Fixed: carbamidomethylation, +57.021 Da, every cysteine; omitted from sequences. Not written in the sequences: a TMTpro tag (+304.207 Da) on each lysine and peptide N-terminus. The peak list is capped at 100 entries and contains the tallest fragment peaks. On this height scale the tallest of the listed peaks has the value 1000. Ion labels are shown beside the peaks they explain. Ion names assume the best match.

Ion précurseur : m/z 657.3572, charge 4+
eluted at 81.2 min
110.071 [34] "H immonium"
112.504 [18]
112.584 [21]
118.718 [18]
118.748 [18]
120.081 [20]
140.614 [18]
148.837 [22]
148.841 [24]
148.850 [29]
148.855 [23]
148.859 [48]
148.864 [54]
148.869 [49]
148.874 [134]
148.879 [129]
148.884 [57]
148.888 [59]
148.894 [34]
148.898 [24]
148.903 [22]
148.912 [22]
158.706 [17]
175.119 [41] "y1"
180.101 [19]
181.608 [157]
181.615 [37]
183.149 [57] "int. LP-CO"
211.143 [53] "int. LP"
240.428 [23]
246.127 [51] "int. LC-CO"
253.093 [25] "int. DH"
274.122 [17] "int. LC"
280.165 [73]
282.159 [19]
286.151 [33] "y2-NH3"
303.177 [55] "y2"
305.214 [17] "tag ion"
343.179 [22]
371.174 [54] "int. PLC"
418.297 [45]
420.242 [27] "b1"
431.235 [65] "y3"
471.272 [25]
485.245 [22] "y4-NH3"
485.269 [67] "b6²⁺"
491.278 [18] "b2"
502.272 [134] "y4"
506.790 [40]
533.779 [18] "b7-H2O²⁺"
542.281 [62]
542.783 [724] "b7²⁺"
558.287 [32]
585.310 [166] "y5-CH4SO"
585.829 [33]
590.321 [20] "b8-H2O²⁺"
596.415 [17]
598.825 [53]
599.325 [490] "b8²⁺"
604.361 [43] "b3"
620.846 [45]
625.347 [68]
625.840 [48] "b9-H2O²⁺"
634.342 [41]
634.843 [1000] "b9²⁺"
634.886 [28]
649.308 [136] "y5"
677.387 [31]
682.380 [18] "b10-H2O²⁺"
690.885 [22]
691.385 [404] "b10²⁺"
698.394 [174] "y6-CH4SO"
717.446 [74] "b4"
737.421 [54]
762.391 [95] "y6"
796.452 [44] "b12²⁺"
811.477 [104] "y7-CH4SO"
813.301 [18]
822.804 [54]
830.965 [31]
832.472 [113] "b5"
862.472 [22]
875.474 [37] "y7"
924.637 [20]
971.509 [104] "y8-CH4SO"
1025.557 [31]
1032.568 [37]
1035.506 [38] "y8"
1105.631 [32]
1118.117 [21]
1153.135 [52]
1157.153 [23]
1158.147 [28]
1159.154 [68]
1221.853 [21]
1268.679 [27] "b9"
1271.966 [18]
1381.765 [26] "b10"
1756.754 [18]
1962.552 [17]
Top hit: DALLDHDLALPLCLLM[Oxidation]AQQR (confidence 0.99)
Modified residues: oxidation on M16 | Elemental formula: C108[13C]7H193N29[15N]2O34S2 | Precursor mass error: +2.0 ppm | Cleavages seen: 18 of 19 | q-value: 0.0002 | From protein: THO complex subunit 2 (THOC2, Q8NI27) | Order taken from the database: P11-L12

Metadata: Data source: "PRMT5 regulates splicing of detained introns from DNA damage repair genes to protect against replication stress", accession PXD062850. Organism(s): Homo sapiens. The study asks why Merkel cell carcinoma cells are sensitive to PRMT5 inhibition. Cells were treated with a PRMT5 inhibitor for 4, 8 or 12 days and profiled by multiplexed TMT proteomics, alongside CRISPR screening and transcriptome analysis of detained intron splicing. Recorded for this sample: material: Merkel cell carcinoma cells. enzyme=trypsin. Recorded with HCD fragmentation (instrument: Orbitrap Eclipse).